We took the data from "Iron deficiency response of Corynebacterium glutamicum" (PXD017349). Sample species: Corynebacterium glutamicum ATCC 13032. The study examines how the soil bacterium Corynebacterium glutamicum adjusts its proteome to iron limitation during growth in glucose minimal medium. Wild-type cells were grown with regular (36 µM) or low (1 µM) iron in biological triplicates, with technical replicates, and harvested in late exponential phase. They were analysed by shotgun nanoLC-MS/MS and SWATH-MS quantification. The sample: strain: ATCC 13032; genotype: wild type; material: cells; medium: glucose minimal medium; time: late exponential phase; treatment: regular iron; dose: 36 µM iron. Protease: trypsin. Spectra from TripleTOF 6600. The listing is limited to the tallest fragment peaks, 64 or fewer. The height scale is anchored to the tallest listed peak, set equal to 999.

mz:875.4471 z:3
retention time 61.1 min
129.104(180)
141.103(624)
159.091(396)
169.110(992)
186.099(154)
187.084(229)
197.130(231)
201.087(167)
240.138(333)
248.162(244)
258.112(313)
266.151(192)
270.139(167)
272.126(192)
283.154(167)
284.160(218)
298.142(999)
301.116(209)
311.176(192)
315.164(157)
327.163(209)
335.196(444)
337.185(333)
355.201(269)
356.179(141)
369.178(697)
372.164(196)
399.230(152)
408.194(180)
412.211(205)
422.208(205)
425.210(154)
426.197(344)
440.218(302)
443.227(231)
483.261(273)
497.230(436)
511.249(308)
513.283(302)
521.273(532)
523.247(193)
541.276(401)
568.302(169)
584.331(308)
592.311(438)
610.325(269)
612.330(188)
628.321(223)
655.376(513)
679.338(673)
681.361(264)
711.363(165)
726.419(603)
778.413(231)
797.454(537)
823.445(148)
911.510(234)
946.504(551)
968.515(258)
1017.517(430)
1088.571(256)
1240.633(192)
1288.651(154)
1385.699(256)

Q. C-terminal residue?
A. Lysine, written K.

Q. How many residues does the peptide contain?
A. 27 residues.

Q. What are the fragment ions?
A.
248.16: y(2) +TK
335.20: y(3) +S
521.27: y(4) +W
592.31: y(5) +A
679.34: y(6) +S
778.41: y(7) +V
946.50: y(9) +AP
1017.52: y(10) +A
1088.57: y(11) +A
1288.65: y(13) +AE
1385.70: y(14) +P
584.33: b(5)
655.38: b(6) +A
726.42: b(7) +A
797.45: b(8) +A
399.23: b(8) 2+
911.51: b(9) +N
968.52: b(10) +G
129.10: y(1)-H2O
240.14: b(2)-NH3
284.16: b(5)-NH3 2+
355.20: b(7)-NH3 2+
197.13: internal PV
201.09: internal EA
272.13: internal EAA
298.14: internal PAE
301.12: internal NGE
369.18: internal EAAP
511.25: internal PAEAAA
541.28: internal PVSAW
159.09: imm(W)

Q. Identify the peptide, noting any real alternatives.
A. KQDVLAAANGEAAPAEAAAPVSAWSTK [very strong, 99%]

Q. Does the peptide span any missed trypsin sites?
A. Yes; the enzyme missed 1, after K1.

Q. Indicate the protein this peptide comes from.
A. Dihydrolipoyllysine-residue acetyltransferase component of pyruvate dehydrogenase complex (aceF, Q8NNJ2), residues 402 to 428.

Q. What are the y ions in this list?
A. y2, y3, y4, y5, y6, y7, y9, y10, y11, y13 and y14.